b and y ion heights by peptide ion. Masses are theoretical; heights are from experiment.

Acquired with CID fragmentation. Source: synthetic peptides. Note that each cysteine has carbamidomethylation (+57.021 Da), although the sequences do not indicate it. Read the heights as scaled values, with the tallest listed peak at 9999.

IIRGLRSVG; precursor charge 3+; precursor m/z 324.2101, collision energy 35
175.1077; 45 y2
192.1419; 134 b3(2+)
220.6526; 25 b4(2+)
227.1754; 483 b2
262.1397; 37 y3
277.1947; 74 b5(2+)
294.6768; 33 y6(2+)
355.2452; 319 b6(2+)
383.2765; 52 b3
398.7612; 638 b7(2+)
418.2408; 432 y4
429.2694; 9276 y8(2+)
440.2980; 152 b4
448.2954; 9999 b8(2+)
531.3250; 15 y5
553.3820; 10 b5
588.3464; 88 y6

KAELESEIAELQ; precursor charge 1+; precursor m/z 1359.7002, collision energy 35
389.2031; 29 y3
442.2660; 585 b4
460.2402; 187 y4
571.3086; 2318 b5
573.3243; 317 y5
658.3406; 1076 b6
702.3668; 575 y6
787.3832; 2881 b7
789.3989; 691 y7
900.4673; 5825 b8
918.4415; 325 y8
971.5044; 4345 b9
1031.5255; 255 y9
1100.5470; 8896 b10
1160.5681; 378 y10
1213.6311; 9999 b11
1231.6052; 498 y11

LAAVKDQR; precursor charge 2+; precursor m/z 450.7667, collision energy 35
175.1190; 573 y1
185.1284; 714 b2
242.1681; 550 b5(2+)
256.1656; 1158 b3
303.1775; 9999 y2
323.1876; 785 y5(2+)
355.2340; 1933 b4
358.7061; 1605 y6(2+)
394.2247; 2389 y7(2+)
418.2045; 2396 y3
546.2994; 1900 y4
598.3559; 8119 b6
645.3679; 1324 y5
716.4050; 724 y6
726.4145; 749 b7
787.4421; 98 y7

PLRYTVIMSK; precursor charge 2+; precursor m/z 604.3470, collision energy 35
211.1441; 85 b2
234.1448; 2712 y2
289.1725; 28 y5(2+)
316.1818; 83 b5(2+)
365.1853; 3340 y3
367.2452; 651 b3
421.2280; 239 y7(2+)
422.2580; 1070 b7(2+)
478.2694; 1858 y4
487.7782; 441 b8(2+)
499.2786; 370 y8(2+)
530.3085; 402 b4
531.2943; 791 b9(2+)
555.8206; 398 y9(2+)
631.3562; 637 b5
678.3855; 351 y6
730.4246; 4001 b6
841.4488; 1130 y7
843.5087; 9999 b7
974.5492; 9613 b8
997.5499; 266 y8
1061.5812; 3513 b9
1110.6340; 72 y9

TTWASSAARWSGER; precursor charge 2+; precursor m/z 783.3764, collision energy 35
304.1616; 426 y2
361.1830; 925 y3
389.1819; 1252 b3
431.2199; 529 y7(2+)
448.2150; 2479 y4
460.2191; 691 b4
510.2545; 661 y9(2+)
547.2511; 684 b5
553.7705; 801 y10(2+)
589.2891; 1087 y11(2+)
603.2885; 662 b11(2+)
634.2831; 8422 b6
634.2944; 8422 y5
682.3287; 3593 y12(2+)
696.3206; 891 b13(2+)
705.3203; 794 b7
732.8525; 1854 y13(2+)
790.3954; 98 y6
861.4326; 945 y7
932.4584; 4543 b9
932.4697; 4543 y8
1019.5017; 399 y9
1106.5337; 925 y10
1118.5377; 2722 b10
1177.5708; 651 y11
1205.5698; 1004 b11
1262.5913; 466 b12
1363.6501; 1753 y12
1391.6339; 9999 b13

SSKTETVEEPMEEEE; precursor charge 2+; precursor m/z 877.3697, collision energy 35
277.1030; 132 y2
303.1663; 41 b3
404.2140; 172 b4
406.1456; 128 y3
496.2326; 36 b9(2+)
533.2566; 522 b5
535.1882; 219 y4
610.2792; 60 b11(2+)
634.3043; 862 b6
666.2287; 291 y5
733.3727; 3620 b7
739.3218; 812 b13(2+)
763.2814; 9999 y6
790.3376; 373 y13(2+)
803.8431; 3838 b14(2+)
833.8536; 222 y14(2+)
862.4153; 2259 b8
892.3240; 1831 y7
991.4578; 7275 b9
1021.3666; 3784 y8
1088.5106; 262 b10
1120.4351; 1079 y9
1219.5511; 980 b11
1221.4828; 669 y10
1348.5936; 1086 b12
1350.5254; 215 y11
1451.5730; 427 y12
1477.6362; 956 b13
1579.6680; 28 y13
1606.6788; 52 b14

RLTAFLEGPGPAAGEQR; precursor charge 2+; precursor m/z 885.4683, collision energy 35
270.1924; 90 b2
303.1775; 1482 y2
371.2401; 138 b3
393.1987; 36 y8(2+)
432.2201; 64 y3
442.2773; 272 b4
470.2358; 49 y10(2+)
489.2416; 289 y4
493.2769; 76 b9(2+)
521.7877; 45 b10(2+)
534.7571; 237 y11(2+)
560.2787; 318 y5
570.3140; 94 b11(2+)
589.3456; 514 b5
631.3158; 103 y6
641.3511; 124 b13(2+)
664.8333; 89 y13(2+)
700.3519; 77 y14(2+)
702.4297; 1004 b6
728.3686; 754 y7
734.3832; 80 b15(2+)
785.3900; 663 y8
798.4125; 210 b16(2+)
807.4177; 154 y16(2+)
831.4723; 9589 b7
882.4428; 23 y9
888.4938; 229 b8
939.4643; 9999 y10
985.5466; 194 b9
1042.5680; 1019 b10
1068.5068; 800 y11
1139.6207; 147 b11
1181.5909; 693 y12
1210.6578; 1020 b12
1281.6949; 1147 b13
1328.6593; 694 y13
1338.7164; 570 b14
1399.6964; 437 y14
1467.7590; 4736 b15
1500.7441; 674 y15
1595.8176; 1196 b16
1613.8282; 1141 y16

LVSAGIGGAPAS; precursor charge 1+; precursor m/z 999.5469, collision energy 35
345.1768; 24 y4
371.2289; 20 b4
402.1983; 17 y5
428.2504; 78 b5
459.2198; 280 y6
541.3344; 479 b6
572.3038; 230 y7
598.3559; 201 b7
629.3253; 662 y8
655.3774; 458 b8
700.3624; 600 y9
726.4145; 9999 b9
787.3945; 1544 y10
823.4672; 300 b10
886.4629; 20 y11
894.5043; 2705 b11